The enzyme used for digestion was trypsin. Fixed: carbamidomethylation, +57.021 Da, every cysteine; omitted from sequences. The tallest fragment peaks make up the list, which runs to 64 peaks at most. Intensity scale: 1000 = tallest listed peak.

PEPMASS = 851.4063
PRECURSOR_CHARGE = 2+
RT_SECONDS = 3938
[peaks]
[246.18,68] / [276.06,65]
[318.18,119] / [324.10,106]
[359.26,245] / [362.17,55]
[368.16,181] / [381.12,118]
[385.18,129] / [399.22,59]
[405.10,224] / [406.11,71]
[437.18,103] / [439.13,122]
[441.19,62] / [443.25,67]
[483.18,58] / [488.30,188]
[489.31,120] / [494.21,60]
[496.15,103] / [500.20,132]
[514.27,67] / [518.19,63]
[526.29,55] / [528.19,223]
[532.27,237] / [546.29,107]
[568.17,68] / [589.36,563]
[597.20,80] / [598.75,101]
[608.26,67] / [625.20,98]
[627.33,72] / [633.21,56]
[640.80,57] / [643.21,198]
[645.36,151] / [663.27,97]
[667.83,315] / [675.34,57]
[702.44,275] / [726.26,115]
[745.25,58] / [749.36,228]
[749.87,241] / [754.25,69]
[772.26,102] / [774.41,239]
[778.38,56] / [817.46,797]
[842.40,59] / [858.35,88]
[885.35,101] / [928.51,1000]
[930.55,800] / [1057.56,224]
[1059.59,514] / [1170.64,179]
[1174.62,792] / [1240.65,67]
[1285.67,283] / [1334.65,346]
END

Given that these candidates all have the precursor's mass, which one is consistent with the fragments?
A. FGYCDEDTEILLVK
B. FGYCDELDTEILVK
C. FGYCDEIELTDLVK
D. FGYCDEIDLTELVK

Answer D: FGYCDEIDLTELVK.

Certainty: 99%
Ion assignments: y8 (930.55); y7 (817.46); y10 (1174.62); y5 (589.36); y9 (1059.59); y11 (1334.65); y11^2 (667.83); y6 (702.44); y3 (359.26); y12^2 (749.36); internal-CDE (405.10); b4 (528.19); b5 (643.21); y4 (488.30); b3 (368.16); a4 (500.20); internal-YCD (439.13); internal-GYC (381.12); internal-YC (324.10); internal-GYCD (496.15); b6 (772.26); b7 (885.35); b5-18 (625.20); b6-18 (754.25); y2 (246.18); internal-YCDE (568.17); internal-IDLT (443.25); internal-CDEI (518.19); precursor-18^2 (842.40)